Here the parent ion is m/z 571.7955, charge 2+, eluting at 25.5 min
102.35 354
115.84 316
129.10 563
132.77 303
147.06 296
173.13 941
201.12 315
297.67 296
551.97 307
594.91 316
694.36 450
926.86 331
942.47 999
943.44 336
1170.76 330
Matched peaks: 694.36 [y_6], 942.47 [y_8 +TF], 201.12 [b_2 +TV], 173.13 [a_2]
Top hit: TVTFAEYVGR
Conf.: about even
Competing matches: none
Neutral mass: 1141.576 Da

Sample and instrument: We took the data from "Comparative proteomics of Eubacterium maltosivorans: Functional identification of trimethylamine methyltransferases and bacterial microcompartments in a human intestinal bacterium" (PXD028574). The sample comes from Eubacterium maltosivorans. The enzyme used for digestion was trypsin. MS2 spectra: HCD, acquired on Orbitrap Exploris 480.